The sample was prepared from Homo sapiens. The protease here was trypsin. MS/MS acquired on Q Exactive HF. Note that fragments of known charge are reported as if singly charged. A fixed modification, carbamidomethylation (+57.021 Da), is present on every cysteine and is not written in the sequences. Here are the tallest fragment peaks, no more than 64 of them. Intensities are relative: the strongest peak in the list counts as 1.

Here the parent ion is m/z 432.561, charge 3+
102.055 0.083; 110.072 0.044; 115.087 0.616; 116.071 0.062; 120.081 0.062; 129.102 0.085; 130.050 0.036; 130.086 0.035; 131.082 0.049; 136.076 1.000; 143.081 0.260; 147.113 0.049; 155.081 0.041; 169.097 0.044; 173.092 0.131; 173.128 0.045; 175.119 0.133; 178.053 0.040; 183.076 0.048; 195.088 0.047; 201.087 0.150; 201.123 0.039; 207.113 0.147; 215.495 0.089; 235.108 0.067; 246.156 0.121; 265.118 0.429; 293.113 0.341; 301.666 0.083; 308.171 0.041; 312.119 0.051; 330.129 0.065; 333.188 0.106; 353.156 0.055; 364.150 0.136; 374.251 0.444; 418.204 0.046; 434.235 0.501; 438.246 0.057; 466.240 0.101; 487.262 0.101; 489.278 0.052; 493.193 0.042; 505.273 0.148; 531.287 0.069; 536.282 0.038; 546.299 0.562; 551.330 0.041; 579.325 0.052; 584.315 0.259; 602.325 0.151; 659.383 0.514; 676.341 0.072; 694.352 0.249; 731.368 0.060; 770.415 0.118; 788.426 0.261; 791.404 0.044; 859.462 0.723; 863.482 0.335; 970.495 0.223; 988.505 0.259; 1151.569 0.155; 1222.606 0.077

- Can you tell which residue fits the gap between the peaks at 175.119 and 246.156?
  Observed 71.037, residue mass 71.037, matched to alanine (A).

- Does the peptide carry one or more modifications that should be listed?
  No modifications to list.

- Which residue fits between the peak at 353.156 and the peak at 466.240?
  Observed 113.084, residue mass 113.084, matched to leucine or isoleucine (L/I).

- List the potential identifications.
  GTGHIIDPATSAR (secure, 99%)

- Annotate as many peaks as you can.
  y1 at 175.119, y2 at 246.156, y3 at 333.188, y4 at 434.235, y5 at 505.273, y6 at 602.325, y6++ at 301.666, b4 at 353.156, b5 at 466.240, b6 at 579.325, b7 at 694.352, b8 at 791.404, y5-H2O at 487.262, y6-H2O at 584.315, b7-H2O at 676.341, a2 at 131.082, a5 at 438.246, a6 at 551.330, int. GHI at 308.171, imm(H) at 110.072

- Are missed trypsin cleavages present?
  There are none.